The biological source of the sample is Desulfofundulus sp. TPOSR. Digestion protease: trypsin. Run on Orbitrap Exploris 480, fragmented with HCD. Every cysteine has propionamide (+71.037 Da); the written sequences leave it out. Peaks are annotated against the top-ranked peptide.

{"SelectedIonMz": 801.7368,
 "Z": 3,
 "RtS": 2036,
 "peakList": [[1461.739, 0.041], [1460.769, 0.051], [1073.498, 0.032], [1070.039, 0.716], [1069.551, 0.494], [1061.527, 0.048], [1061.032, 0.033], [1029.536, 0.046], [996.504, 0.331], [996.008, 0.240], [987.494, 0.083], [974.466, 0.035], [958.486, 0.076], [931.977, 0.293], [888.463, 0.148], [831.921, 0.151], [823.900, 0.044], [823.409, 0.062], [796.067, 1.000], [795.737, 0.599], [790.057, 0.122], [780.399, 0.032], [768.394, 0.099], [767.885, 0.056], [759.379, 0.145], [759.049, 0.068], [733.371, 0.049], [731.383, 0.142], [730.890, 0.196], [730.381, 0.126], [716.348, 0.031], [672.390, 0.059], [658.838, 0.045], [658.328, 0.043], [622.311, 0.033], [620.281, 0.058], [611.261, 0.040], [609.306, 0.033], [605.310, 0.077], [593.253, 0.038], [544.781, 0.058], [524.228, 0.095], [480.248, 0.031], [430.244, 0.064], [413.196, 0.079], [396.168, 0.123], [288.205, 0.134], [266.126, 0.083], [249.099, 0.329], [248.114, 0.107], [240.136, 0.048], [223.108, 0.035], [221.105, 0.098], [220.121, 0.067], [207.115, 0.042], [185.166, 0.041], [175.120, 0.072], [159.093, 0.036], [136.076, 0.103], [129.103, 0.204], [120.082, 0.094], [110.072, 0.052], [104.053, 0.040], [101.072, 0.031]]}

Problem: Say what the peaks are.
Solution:
175.120	y(1)
430.244	y(7)++
544.781	y(9)++
609.306	y(10)++
658.838	y(11)++
767.885	y(13)++
831.921	y(14)++
888.463	y(15)++
931.977	y(16)++
996.008	y(17)++
1069.551	y(18)++
759.049	y(19)+++
266.126	b(2)
413.196	b(3)
658.328	b(11)++
759.379	y(13)-NH3++
823.409	y(14)-NH3++
987.494	y(17)-NH3++
1061.032	y(18)-NH3++
248.114	b(2)-H2O
249.099	b(2)-NH3
396.168	b(3)-NH3
524.228	b(4)-NH3
611.261	b(5)-NH3
101.072	a(1)
795.737	prec-H2O+++
796.067	prec-NH3+++
110.072	H immonium
120.082	F immonium
996.504	y(17)++ iso1
1061.527	y(18)-NH3++ iso1

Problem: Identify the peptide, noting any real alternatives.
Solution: QHFQSIQAFVENDLAETNRR (prob. 0.99)